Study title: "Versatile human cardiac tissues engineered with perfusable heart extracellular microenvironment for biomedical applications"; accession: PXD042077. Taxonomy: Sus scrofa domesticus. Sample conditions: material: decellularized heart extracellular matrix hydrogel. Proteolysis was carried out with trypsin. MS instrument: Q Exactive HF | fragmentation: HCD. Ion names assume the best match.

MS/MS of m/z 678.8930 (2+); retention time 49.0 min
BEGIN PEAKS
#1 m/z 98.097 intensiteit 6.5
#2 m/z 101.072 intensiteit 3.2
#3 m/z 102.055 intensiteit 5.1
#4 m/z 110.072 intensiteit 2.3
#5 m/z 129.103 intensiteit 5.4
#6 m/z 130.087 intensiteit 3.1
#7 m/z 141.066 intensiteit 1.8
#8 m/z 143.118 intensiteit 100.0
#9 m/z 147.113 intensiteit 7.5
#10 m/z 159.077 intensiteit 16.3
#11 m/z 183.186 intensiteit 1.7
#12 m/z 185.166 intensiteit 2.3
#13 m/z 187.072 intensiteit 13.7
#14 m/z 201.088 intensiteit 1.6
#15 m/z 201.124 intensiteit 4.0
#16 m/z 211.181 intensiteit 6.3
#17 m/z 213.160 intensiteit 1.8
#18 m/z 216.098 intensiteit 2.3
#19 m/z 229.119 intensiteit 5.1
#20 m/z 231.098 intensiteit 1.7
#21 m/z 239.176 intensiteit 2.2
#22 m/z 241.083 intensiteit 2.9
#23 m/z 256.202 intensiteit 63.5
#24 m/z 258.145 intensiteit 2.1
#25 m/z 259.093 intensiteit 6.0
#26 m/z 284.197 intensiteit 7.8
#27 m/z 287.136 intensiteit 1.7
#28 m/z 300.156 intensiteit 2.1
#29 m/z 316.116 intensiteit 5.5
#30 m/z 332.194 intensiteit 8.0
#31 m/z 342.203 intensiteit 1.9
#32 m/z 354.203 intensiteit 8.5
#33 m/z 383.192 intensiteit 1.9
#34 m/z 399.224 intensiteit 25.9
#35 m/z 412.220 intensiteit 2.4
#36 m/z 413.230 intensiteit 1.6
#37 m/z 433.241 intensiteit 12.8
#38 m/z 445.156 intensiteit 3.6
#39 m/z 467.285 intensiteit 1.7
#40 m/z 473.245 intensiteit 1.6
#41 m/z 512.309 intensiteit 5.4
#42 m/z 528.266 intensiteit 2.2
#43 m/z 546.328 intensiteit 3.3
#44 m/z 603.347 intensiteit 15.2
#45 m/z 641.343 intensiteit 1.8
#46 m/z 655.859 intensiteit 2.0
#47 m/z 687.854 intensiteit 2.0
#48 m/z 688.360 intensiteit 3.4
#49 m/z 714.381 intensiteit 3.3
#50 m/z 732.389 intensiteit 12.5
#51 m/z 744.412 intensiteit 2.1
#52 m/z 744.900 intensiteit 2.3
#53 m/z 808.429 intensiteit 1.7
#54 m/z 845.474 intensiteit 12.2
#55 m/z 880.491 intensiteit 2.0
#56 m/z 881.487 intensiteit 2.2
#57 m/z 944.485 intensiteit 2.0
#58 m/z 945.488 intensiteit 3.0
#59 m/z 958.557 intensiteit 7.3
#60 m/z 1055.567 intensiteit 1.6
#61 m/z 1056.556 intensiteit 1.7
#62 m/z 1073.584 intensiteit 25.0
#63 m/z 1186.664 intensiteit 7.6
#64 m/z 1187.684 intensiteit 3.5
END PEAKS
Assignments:
  147.113 y1
  332.194 y3
  433.241 y4
  546.328 y5
  603.347 y6
  732.389 y7
  845.474 y8
  958.557 y9
  1073.584 y10
  1186.664 y11
  284.197 b2
  399.224 b3
  512.309 b4
  129.103 y1-H2O
  130.087 y1-NH3
  258.145 y2-NH3
  714.381 y7-H2O
  1055.567 y10-H2O
  1056.556 y10-NH3
  143.118 a1
  256.202 a2
  141.066 internal TG-H2O
  159.077 internal TG
  187.072 internal EG
  201.124 internal LD-CO
  229.119 internal LD
  287.136 internal TGQ
  300.156 internal LEG
  342.203 internal LDL
  101.072 immonium Q
  102.055 immonium E
Match: (cam)-LLDLLEGLTGQK
Assignment confidence: fairly high
Molecular formula: C60H105N15O20 | Monoisotopic mass: 1355.7660 Da | Matched intensity: 80% | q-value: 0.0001 | Observed mass: 1355.771 Da